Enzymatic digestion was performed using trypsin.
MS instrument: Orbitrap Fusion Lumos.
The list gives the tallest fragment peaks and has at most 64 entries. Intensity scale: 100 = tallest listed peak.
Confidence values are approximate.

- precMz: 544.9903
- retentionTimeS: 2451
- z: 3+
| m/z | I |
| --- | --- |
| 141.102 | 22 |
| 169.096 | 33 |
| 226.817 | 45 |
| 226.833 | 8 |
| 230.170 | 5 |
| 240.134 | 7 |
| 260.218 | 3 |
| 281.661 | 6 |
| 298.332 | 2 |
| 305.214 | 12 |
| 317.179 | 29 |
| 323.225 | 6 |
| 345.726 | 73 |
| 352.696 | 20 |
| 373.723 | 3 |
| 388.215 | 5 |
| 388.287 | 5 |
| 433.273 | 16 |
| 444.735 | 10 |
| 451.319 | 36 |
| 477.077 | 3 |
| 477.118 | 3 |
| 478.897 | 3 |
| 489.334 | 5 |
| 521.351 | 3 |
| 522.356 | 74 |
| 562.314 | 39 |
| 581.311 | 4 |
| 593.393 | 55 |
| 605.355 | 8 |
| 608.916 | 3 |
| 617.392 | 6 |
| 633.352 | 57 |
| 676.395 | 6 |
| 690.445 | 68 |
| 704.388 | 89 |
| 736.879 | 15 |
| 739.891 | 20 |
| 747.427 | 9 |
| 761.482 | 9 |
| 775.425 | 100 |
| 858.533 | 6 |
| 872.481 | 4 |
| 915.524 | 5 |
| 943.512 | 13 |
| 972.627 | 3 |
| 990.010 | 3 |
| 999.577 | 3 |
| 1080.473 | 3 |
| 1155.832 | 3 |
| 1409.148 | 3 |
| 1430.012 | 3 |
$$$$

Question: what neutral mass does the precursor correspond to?
Subtract 1.00728 from the m/z and multiply the result by 3: 1631.949 Da.

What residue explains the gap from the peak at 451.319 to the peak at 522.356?
For a gap of 71.037, the match is alanine (A), with residue mass 71.037.

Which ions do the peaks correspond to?
y1 (451.319), y2 (522.356), y3 (593.393), y4 (690.445), y4 2+ (345.726), y5 (761.482), y6 (858.533), b1 (433.273), b2 (562.314), b3 (633.352), b4 (704.388), b5 (775.425), b6 (872.481), b7 (943.512), a3 (605.355), a4 (676.395), a5 (747.427), a7 (915.524), internal AP-CO (141.102), internal AP (169.096), internal AAP (240.134), whole tag (305.214)

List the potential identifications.
(+304.21)-QEAAAPAPAAK(+304.21) (0.99)

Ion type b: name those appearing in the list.
b1, b2, b3, b4, b5, b6 and b7.

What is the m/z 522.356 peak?
The peak at m/z 522.356 belongs to y2, i.e. the last 2 residues (AK), charge 1+.

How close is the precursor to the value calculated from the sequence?
m/z (calc) = 544.9903; error = -0.1 ppm.

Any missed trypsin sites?
None were missed.